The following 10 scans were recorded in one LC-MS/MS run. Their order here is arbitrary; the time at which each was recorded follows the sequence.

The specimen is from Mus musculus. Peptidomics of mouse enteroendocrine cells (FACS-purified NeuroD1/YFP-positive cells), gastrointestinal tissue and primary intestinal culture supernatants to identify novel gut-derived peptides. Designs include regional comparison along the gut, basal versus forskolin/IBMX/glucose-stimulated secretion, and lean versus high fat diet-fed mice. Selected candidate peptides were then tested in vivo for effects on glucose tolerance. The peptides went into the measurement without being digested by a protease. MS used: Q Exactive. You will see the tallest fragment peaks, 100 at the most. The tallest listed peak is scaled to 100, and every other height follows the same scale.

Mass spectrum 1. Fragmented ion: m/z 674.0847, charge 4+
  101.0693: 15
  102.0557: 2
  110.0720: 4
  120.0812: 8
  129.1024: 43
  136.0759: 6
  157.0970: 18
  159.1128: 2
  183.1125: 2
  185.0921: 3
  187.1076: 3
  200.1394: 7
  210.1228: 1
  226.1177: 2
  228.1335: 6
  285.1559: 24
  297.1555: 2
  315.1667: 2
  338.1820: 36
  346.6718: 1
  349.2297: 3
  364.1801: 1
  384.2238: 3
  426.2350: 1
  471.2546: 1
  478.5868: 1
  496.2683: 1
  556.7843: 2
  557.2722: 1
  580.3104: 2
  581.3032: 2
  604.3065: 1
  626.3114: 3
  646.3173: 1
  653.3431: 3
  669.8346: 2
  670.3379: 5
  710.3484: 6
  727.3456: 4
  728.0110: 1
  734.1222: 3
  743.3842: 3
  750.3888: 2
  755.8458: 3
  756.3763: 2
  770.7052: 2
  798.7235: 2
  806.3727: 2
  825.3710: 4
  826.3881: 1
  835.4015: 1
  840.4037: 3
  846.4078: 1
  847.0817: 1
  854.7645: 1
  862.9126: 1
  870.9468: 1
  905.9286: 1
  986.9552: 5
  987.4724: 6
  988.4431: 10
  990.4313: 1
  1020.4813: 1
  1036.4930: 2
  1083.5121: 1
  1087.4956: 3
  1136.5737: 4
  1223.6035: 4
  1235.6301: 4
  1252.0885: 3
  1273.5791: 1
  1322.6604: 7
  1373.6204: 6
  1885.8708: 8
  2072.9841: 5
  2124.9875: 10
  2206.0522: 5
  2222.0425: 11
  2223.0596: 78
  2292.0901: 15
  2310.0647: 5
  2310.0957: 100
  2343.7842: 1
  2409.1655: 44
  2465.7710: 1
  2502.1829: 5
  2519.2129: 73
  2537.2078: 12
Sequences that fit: {"GVQVSPSGEKITHTGQVYDEKDYR": "confident, 99%"}
Peak annotations:
2310.0957 y20
2223.0596 y19
2519.2129 b23
2409.1655 y21
129.1024 a2
338.1820 y2
285.1559 b3
157.0970 b2
2292.0901 y20-H2O
101.0693 imm(Q)
2537.2078 y22
988.4431 y7
200.1394 int. VQ-CO
1373.6204 y11
710.3484 y5
136.0759 imm(Y)
228.1335 int. VQ
2502.1829 b23-NH3
2206.0522 y19-NH3
110.0720 imm(H)
825.3710 y6
840.4037 b23³⁺
384.2238 b4
1087.4956 y8
185.0921 int. SP
755.8458 y12²⁺
187.1076 int. VS
669.8346 prec-NH3⁴⁺
102.0557 imm(E)
159.1128 int. VS-CO
806.3727 y13²⁺
581.3032 y4
315.1667 int. QVS
770.7052 y20³⁺
297.1555 int. QVS-H2O
846.4078 y22³⁺
862.9126 y14²⁺
346.6718 y5-H2O²⁺
471.2546 b5
tR = 32.7 min

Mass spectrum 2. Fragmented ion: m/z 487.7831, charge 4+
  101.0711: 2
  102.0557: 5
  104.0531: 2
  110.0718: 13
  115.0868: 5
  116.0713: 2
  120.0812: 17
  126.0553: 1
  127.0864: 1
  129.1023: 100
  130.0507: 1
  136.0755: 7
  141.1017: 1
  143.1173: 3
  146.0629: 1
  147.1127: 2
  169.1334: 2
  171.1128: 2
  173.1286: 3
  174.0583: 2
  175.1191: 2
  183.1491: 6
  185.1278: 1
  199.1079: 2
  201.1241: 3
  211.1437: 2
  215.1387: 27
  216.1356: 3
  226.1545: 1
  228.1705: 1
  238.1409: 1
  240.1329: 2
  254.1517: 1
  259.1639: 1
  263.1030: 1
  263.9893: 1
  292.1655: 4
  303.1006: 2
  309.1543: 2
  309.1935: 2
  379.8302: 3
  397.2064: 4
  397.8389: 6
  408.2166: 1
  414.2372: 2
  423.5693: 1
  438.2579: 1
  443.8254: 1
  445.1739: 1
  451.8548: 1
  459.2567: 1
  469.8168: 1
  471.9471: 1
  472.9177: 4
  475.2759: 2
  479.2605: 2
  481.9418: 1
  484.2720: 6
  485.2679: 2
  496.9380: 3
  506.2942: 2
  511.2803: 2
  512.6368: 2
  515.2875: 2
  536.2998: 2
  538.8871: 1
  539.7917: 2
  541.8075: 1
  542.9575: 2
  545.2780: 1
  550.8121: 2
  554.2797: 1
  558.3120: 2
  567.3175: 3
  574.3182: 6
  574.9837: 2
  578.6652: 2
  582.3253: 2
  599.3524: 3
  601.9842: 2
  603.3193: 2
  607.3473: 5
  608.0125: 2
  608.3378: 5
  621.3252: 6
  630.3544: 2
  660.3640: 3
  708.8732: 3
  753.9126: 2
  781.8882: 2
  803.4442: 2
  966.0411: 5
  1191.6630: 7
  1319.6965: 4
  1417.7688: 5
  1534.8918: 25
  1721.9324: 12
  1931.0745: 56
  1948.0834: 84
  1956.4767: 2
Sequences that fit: {"KVADSKKLESKLDYKPV": "confident, 99%"}
Peak annotations:
215.1387 y2
1534.8918 y13
136.0755 imm(Y)
1191.6630 y10
621.3252 y5
574.3182 y15³⁺
102.0557 imm(E)
607.3473 y16³⁺
397.2064 b4-NH3
599.3524 b11-NH3²⁺
211.1437 b2-NH3
506.2942 y4
414.2372 b4
539.7917 y9²⁺
803.4442 b14²⁺
475.2759 y8²⁺
578.6652 b15³⁺
603.3193 y5-H2O
199.1079 b4-NH3²⁺
141.1017 b3-H2O²⁺
228.1705 b2
tR = 28.3 min

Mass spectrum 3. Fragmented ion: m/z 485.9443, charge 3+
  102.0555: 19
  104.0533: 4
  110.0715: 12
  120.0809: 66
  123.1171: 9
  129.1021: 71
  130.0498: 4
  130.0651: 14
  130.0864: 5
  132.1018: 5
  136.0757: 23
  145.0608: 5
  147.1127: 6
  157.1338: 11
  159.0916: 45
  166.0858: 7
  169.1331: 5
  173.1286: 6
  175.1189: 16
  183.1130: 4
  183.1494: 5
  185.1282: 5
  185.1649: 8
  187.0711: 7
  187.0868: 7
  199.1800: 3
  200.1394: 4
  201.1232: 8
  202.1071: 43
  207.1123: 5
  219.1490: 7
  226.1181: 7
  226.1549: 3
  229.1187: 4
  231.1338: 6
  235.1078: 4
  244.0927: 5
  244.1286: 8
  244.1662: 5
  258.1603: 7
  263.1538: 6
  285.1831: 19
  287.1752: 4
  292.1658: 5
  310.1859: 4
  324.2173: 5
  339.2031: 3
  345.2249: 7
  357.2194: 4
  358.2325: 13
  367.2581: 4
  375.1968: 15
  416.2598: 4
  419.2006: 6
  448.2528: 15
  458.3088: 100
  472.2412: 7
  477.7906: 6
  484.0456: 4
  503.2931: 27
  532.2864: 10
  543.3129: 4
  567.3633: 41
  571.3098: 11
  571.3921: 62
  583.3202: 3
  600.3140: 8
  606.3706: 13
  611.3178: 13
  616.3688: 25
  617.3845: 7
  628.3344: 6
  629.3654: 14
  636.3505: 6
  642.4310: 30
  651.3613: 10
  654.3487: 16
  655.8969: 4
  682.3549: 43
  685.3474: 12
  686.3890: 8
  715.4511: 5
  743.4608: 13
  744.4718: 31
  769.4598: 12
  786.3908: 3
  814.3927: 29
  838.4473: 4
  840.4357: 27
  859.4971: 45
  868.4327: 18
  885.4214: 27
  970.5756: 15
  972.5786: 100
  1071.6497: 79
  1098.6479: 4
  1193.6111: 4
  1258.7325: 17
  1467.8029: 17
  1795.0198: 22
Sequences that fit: {"KVDEVGGEALGRLL": "confident, 98%"}
Peak annotations:
458.3088 y4
571.3921 y5
642.4310 y6
814.3927 b8
885.4214 b9
102.0555 imm(E)
654.3487 b13-NH3²⁺
685.3474 b7
571.3098 b5
472.2412 b4
628.3344 b6
132.1018 y1
543.3129 a5
1193.6111 b12-H2O
tR = 49.3 min

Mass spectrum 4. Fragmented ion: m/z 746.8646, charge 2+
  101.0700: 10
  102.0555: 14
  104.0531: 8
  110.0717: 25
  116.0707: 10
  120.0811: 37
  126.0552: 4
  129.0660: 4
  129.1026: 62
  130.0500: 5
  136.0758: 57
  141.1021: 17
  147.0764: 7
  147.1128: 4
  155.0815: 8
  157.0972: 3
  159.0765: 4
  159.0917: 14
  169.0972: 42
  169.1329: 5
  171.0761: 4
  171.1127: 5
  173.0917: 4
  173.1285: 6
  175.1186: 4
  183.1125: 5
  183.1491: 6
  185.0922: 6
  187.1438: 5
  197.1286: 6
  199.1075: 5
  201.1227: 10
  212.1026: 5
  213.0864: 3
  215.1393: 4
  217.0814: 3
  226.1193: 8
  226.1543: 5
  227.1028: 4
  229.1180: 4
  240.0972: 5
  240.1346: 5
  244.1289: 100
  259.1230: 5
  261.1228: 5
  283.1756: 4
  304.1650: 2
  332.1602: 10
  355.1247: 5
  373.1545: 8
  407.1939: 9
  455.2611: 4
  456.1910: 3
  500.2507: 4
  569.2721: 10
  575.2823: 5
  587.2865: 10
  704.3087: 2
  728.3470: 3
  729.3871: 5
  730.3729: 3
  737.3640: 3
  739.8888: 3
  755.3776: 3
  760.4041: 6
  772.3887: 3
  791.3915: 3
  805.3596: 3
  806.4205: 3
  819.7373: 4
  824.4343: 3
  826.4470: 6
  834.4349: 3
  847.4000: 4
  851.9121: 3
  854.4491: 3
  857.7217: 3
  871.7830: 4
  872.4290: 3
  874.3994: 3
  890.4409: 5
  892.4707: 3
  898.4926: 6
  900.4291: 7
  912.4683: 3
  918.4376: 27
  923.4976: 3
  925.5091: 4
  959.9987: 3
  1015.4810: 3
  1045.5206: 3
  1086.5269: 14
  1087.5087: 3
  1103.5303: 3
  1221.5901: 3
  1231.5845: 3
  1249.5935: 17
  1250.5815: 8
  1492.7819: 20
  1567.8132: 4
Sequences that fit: {"APYPGAM[Oxidation]TIPAYPAG": "fairly confident, 90%", "APYP[Oxidation]GAMTIPAYPAG": "doubtful, 5%"}
Same sequence; the site is what is uncertain.
Peak annotations, taking the likeliest candidate:
244.1289 y3
136.0758 imm(Y)
169.0972 b2
918.4376 b9
141.1021 a2
1249.5935 b12
1086.5269 b11
587.2865 int. PGAM[Oxidation]TI
332.1602 b3
407.1939 y4
373.1545 int. PGAM[Oxidation]
104.0531 imm(M)
226.1193 y3-H2O
147.0764 y2
900.4291 b9-H2O
890.4409 a9
575.2823 y6
500.2507 int. PAYPA
129.0660 y2-H2O
805.3596 b8
1221.5901 a12
1231.5845 b12-H2O
304.1650 a3
704.3087 b7
tR = 53.4 min

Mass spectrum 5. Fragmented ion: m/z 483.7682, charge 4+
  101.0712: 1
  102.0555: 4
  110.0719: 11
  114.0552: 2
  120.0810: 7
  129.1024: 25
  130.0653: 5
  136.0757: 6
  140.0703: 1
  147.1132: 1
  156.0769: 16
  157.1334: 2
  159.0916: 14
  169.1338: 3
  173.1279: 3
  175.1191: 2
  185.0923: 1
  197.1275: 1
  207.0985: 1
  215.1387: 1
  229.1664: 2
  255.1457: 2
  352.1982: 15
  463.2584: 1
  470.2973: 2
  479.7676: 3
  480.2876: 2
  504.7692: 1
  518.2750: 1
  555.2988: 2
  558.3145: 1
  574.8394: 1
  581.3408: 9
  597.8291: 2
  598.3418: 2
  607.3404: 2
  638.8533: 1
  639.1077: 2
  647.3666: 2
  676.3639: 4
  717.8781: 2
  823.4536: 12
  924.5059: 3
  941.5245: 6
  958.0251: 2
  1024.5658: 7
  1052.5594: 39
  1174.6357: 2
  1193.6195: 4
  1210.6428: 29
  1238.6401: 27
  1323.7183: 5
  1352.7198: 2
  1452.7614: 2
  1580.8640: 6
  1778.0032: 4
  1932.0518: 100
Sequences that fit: {"AIRRNPDTQWITKPVH": "confident, 99%"}
Peak annotations:
1932.0518 prec
1052.5594 b9
1210.6428 a10
1238.6401 b10
156.0769 y1
352.1982 y3
159.0916 imm(W)
823.4536 b7
110.0719 imm(H)
581.3408 y5
1024.5658 a9
1580.8640 b13
676.3639 b11²⁺
169.1338 int. PV-CO
924.5059 b8
717.8781 b12-H2O²⁺
157.1334 a2
255.1457 y2
1452.7614 b12
197.1275 int. PV
101.0712 imm(Q)
215.1387 int. IT
518.2750 b9-NH3²⁺
tR = 29.8 min

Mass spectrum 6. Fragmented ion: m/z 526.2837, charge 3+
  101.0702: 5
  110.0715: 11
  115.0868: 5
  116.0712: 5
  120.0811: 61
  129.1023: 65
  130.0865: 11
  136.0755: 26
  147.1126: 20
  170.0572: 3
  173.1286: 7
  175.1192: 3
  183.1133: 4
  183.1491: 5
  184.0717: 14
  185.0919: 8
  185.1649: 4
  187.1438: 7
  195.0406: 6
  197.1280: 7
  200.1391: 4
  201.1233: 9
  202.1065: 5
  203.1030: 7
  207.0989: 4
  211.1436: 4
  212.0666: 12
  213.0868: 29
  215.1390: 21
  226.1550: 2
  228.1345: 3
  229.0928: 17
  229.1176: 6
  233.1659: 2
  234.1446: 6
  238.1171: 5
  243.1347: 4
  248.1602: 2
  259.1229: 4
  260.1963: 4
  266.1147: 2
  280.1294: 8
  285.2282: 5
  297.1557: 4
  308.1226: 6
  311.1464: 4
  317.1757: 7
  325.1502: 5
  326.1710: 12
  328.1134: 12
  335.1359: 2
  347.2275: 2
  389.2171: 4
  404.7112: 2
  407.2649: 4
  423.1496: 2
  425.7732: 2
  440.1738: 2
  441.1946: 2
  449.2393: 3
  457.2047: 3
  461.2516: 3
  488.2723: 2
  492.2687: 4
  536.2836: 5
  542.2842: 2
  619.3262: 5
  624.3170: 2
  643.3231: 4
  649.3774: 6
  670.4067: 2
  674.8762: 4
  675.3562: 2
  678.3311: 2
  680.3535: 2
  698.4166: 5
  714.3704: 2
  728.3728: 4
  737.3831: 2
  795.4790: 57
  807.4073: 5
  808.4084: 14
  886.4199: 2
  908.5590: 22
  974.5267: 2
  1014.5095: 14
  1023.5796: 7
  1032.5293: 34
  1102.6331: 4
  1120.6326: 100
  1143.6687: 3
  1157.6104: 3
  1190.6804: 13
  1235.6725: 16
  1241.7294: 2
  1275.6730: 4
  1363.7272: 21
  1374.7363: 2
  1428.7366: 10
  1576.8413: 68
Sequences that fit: {"NNLDPDLPYKFLK": "confident, 99%"}
Peak annotations:
1120.6326 y9
1576.8413 prec
129.1023 y1-H2O
120.0811 imm(F)
795.4790 y6
136.0755 imm(Y)
908.5590 y7
147.1126 y1
229.0928 b2
1235.6725 y10
326.1710 int. LDP
328.1134 int. DPD
212.0666 b2-NH3
130.0865 y1-NH3
1023.5796 y8
536.2836 int. PYKF
698.4166 y5
325.1502 b3-NH3
674.8762 y11²⁺
407.2649 y3
1102.6331 y9-H2O
389.2171 int. PYK
260.1963 y2
457.2047 b4
441.1946 int. LDPD
440.1738 b4-NH3
488.2723 y12³⁺
tR = 52.8 min

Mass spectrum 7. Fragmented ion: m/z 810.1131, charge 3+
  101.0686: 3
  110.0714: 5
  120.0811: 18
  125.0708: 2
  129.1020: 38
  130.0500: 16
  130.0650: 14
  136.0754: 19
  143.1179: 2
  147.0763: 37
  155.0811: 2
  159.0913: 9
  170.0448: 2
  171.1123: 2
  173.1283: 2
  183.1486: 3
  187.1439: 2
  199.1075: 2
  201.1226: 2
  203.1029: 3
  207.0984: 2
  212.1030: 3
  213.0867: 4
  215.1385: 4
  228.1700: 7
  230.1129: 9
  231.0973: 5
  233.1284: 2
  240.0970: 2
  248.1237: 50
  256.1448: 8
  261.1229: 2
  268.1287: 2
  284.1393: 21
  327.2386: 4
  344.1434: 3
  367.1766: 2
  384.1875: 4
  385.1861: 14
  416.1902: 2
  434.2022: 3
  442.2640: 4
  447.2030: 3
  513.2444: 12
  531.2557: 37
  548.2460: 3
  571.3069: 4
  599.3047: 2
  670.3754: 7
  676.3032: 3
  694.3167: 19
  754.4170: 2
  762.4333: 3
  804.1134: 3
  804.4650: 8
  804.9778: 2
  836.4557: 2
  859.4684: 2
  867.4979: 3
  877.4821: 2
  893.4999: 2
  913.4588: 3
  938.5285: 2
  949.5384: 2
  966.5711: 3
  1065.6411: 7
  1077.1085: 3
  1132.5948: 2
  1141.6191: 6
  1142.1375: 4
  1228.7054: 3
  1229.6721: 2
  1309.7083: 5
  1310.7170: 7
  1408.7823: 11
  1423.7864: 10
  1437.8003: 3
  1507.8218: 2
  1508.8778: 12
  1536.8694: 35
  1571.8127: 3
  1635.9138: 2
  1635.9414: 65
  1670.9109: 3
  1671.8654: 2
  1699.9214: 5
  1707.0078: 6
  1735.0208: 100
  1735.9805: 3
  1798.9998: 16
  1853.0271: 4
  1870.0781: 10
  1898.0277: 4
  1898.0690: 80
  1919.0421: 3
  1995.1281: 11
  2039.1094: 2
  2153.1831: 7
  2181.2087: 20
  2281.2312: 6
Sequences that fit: {"VKVDEVGGEALGRLLVVYPWTQ": "confident, 98%"}
Peak annotations:
1735.0208 b17
1898.0690 b18
1635.9414 b16
248.1237 y2
531.2557 y4
147.0763 y1
1536.8694 b15
284.1393 int. PW
2181.2087 b20
136.0754 imm(Y)
694.3167 y5
130.0500 y1-NH3
385.1861 int. PWT
513.2444 y4-H2O
1508.8778 a15
1995.1281 b19
1870.0781 a18
1423.7864 b14
159.0913 imm(W)
230.1129 y2-H2O
256.1448 int. PW-CO
228.1700 b2
670.3754 b6
1707.0078 a17
1141.6191 b21²⁺
231.0973 y2-NH3
571.3069 b5
442.2640 b4
327.2386 b3
548.2460 int. YPWT
913.4588 b9
447.2030 int. YPW
804.1134 prec-H2O³⁺
434.2022 y3
676.3032 y5-H2O
344.1434 int. VDE
143.1179 int. LG-CO
367.1766 int. PWT-H2O
261.1229 int. YP
416.1902 y3-H2O
171.1123 int. LG
949.5384 b18²⁺
233.1284 int. YP-CO
tR = 69.9 min

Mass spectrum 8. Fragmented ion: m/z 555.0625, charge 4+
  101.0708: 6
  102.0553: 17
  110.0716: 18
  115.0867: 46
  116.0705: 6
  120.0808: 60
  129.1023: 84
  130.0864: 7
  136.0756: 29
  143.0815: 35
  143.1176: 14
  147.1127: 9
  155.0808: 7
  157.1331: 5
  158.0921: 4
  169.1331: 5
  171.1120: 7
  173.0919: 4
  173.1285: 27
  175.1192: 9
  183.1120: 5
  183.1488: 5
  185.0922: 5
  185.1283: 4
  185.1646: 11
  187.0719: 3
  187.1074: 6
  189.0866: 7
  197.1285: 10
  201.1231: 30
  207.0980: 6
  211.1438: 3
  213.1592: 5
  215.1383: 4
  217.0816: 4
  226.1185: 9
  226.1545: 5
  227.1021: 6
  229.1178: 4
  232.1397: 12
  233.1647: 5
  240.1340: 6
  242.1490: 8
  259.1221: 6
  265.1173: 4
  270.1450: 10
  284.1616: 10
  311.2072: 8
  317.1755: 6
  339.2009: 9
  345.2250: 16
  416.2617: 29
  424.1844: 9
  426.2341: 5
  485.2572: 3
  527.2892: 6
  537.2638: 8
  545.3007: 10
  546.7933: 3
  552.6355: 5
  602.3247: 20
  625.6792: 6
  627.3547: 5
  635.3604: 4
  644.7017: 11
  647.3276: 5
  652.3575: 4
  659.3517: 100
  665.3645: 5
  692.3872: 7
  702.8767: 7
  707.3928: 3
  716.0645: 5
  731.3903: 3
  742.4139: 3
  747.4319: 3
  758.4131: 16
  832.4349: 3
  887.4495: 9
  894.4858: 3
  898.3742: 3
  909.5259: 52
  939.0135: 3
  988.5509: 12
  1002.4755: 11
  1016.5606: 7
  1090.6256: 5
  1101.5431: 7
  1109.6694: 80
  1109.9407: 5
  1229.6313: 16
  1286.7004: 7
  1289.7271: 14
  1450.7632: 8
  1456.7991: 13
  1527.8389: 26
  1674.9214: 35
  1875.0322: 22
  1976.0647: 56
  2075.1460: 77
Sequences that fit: {"AAVTSLFAKVKVDEVGGEALGR": "confident, 99%"}
Peak annotations:
659.3517 y7
2075.1460 y20
120.0808 imm(F)
1976.0647 y19
115.0867 a2
1674.9214 y16
143.0815 b2
201.1231 int. VT
416.2617 y4
173.1285 int. VT-CO
1527.8389 y15
1875.0322 y18
602.3247 y6
102.0553 imm(E)
758.4131 y8
1229.6313 y12
345.2250 y3
143.1176 int. AV-CO
1456.7991 y14
232.1397 y2
988.5509 y19²⁺
1002.4755 y10
545.3007 y5
887.4495 y9
175.1192 y1
242.1490 b3
171.1120 int. AV
189.0866 int. TS
692.3872 y20³⁺
1101.5431 y11
527.2892 y5-H2O
625.6792 y18³⁺
716.0645 y21³⁺
183.1120 int. VT-H2O
157.1331 int. AL-CO
229.1178 int. EV
158.0921 y1-NH3
185.1283 int. AL
187.0719 int. GE
tR = 51.4 min

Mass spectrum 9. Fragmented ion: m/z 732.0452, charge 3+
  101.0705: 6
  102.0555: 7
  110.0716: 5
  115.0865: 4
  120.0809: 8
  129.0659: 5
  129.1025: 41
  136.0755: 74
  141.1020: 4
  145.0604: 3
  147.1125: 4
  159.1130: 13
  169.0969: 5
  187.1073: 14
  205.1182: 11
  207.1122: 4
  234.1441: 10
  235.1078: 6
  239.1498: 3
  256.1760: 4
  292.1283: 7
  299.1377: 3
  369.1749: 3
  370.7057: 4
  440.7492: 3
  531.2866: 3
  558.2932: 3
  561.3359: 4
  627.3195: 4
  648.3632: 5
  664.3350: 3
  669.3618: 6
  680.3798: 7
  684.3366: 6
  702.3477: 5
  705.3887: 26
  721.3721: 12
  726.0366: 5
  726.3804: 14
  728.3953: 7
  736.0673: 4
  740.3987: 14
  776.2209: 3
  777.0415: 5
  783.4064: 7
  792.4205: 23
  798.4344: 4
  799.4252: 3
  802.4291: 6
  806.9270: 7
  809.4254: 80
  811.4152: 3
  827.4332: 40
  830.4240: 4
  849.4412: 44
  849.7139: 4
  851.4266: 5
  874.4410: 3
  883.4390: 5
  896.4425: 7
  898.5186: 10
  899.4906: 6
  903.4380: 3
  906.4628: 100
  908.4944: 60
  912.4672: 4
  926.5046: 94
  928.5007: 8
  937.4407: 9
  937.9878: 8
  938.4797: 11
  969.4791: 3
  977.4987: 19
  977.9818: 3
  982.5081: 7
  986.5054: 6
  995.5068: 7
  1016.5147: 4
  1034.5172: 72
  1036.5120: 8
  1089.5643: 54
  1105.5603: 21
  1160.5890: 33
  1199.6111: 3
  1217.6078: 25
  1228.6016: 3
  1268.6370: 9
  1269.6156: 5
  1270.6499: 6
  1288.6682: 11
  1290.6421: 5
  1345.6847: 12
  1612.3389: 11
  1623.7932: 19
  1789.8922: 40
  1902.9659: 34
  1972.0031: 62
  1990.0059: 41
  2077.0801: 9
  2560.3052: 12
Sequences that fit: {"VRPASSAASVYAGAGGSGSRISVS": "confident, 99%"}
Peak annotations:
906.4628 y10
926.5046 b10
809.4254 b9-H2O
136.0755 imm(Y)
1034.5172 y12
1972.0031 b22-H2O
908.4944 b10-H2O
1089.5643 b11
849.4412 y9
1990.0059 b22
827.4332 b9
1789.8922 b20
1902.9659 b21
1160.5890 b12
705.3887 y7
1217.6078 b13
792.4205 y8
1105.5603 y13
977.4987 y11
740.3987 b8
187.1073 y2-H2O
1345.6847 b15
1288.6682 b14
205.1182 y2
1268.6370 y14
120.0809 b2-NH3²⁺
995.5068 b22²⁺
292.1283 int. YAG
235.1078 int. YA
669.3618 b7
986.5054 b22-H2O²⁺
101.0705 int. AG-CO
1270.6499 b14-H2O
169.0969 int. PA
648.3632 y6
129.0659 int. AG
726.0366 prec-H2O³⁺
256.1760 b2
370.7057 b8²⁺
141.1020 int. PA-CO
561.3359 y5
207.1122 int. YA-CO
1016.5147 y12-H2O
145.0604 int. GS
239.1498 b2-NH3
1199.6111 b13-H2O
664.3350 b15-H2O²⁺
tR = 36.9 min

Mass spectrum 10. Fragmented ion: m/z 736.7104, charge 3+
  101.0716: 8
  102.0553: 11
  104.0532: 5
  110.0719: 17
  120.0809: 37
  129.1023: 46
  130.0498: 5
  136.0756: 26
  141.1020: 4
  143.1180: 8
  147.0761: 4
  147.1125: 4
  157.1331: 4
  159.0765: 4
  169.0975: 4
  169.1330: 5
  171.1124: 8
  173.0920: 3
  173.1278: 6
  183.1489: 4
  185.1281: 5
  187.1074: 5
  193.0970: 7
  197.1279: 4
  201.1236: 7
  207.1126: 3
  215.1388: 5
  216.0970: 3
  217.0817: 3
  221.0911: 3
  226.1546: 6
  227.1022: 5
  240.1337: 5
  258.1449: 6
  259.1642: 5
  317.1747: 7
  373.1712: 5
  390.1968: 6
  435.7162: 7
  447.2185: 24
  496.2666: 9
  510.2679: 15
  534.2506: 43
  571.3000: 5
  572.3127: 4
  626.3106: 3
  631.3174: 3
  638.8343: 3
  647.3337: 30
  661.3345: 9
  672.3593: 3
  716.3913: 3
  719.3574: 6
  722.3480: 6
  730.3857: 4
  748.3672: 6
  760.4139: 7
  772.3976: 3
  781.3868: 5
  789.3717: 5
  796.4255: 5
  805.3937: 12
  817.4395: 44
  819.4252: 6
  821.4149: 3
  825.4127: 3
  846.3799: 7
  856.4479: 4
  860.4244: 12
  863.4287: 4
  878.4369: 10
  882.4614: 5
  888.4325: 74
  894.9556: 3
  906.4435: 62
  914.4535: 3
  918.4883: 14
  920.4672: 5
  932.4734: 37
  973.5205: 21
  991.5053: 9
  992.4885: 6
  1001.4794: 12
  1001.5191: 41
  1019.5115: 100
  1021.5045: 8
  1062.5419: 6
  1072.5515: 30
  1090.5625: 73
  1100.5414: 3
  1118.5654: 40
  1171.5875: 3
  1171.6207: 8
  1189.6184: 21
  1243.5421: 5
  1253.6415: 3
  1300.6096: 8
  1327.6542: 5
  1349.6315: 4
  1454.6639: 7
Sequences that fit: {"GVRGGSFSGTLAVSDGLLSGNEK": "confident, 99%"}
Peak annotations:
888.4325 b10-H2O
1090.5625 b12
906.4435 b10
129.1023 a2
817.4395 y8
534.2506 y5
1001.5191 b11-H2O
1118.5654 y11
932.4734 y9
120.0809 imm(F)
647.3337 y6
1072.5515 b12-H2O
447.2185 y4
1189.6184 b13
510.2679 b11²⁺
805.3937 b9
1001.4794 y10-H2O
102.0553 imm(E)
661.3345 b7
496.2666 b6-H2O
171.1124 int. AV
143.1180 int. AV-CO
1171.6207 b13-H2O
201.1236 int. LS
760.4139 y7
390.1968 y3
748.3672 b8
173.1278 int. LS-CO
258.1449 y2-H2O
215.1388 int. TL
185.1281 int. LA
187.1074 int. VS
373.1712 y3-NH3
197.1279 int. TL-H2O
169.0975 int. VS-H2O
147.1125 y1
157.1331 int. LA-CO
159.0765 int. GT
914.4535 y9-H2O
1171.5875 y12-H2O
772.3976 b17-H2O²⁺
638.8343 b14²⁺
tR = 49.2 min